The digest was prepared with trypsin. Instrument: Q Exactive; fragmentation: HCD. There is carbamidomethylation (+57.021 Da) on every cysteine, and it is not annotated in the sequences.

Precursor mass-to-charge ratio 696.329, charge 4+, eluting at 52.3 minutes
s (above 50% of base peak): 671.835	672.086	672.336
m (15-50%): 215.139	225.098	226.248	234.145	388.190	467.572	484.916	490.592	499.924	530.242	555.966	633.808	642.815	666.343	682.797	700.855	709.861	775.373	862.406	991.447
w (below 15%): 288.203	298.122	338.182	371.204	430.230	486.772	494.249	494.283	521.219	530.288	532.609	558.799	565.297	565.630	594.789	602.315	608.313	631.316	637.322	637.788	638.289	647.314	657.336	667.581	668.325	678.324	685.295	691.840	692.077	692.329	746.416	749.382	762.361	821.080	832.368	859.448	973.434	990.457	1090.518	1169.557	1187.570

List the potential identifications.
* SHLRPPGNISGSQS(+79.97)PPVESPGSYHSK - confident, 98%

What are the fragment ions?
- parent-H3PO4^4+ isotope, 672.086
- parent-H3PO4^4+ 2nd isotope, 672.336
- parent-H3PO4^4+, 671.835
- b14-H3PO4^2+, 700.855
- y7, 775.373
- y9, 991.447
- y12^2+, 642.815
- b2, 225.098
- y7^2+, 388.190
- y8, 862.406
- b13^2+, 666.343
- y2, 234.145
- y12-H2O^2+, 633.808
- y11, 1187.570
- parent-NH3^4+ isotope, 692.329
- b9^2+, 486.772
- y11-H2O, 1169.557
- b12^2+, 602.315
- y9-H2O, 973.434
- b10^2+, 530.288
- b11^2+, 558.799
- b4, 494.283
- b15-H3PO4^2+, 749.382
- b13-H2O^2+, 657.336
- y10, 1090.518
- b3, 338.182
- parent-NH3^4+, 692.077
- y6, 678.324
- y3, 371.204
- b8^2+, 430.230
- b8, 859.448

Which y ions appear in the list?
y2, y3, y6, y7, y8, y9, y10, y11 and y12.

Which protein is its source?
Auxilin-related protein 1 (AUXI1, Q9SU08), residues 299 to 324 (other genes whose proteins hold it: 4).

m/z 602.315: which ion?
For m/z 602.315, the assignment is b12^2+: the first 12 residues (SHLRPPGNISGS), charge 2+.

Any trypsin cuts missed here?
It has none.